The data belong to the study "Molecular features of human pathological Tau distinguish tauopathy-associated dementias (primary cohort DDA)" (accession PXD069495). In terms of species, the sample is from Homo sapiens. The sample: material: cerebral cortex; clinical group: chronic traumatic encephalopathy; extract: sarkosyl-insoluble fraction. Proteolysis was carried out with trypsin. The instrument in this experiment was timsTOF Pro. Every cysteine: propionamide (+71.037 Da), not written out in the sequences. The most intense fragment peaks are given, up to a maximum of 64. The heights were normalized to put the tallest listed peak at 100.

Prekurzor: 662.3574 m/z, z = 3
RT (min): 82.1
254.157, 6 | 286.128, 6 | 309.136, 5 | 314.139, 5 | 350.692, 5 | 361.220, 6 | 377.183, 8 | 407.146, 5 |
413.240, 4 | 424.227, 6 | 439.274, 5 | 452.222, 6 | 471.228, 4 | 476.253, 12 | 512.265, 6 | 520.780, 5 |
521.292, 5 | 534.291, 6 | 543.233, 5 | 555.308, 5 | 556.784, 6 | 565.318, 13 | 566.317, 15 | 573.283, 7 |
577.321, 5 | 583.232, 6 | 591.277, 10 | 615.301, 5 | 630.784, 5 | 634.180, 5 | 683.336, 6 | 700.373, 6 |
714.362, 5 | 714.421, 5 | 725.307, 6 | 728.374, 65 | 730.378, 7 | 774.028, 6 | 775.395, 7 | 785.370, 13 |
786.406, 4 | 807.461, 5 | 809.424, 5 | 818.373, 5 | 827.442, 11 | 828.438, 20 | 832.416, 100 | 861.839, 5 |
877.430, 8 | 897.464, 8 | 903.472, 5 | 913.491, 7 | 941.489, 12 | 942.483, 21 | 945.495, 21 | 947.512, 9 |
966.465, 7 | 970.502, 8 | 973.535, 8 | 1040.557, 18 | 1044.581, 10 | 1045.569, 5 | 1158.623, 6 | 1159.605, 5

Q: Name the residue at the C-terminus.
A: Arginine (R)

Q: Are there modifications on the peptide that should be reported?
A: None to report.

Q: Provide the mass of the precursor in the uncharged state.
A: By the relation M = (m/z − 1.00728) × 3, M is 1984.050 Da.

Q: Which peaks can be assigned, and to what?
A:
mz,ion
361.220,y3 +SVR
476.253,y4 +D
591.277,y5 +D
775.395,y7 +LA
832.416,y8 +G
945.495,y9 +I
1044.581,y10 +V
1158.623,y11 +N
452.222,b4
565.318,b5 +L
728.374,b6 +Y
827.442,b7 +V
941.489,b8 +N
1040.557,b9 +V
520.780,b9++
577.321,b10++ +I
809.424,b7-H2O
512.265,b9-NH3++
897.464,b17-NH3++
913.491,a8
377.183,internal-YVN

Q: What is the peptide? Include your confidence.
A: HSNLLYVNVIGLADDSVR
How sure: firm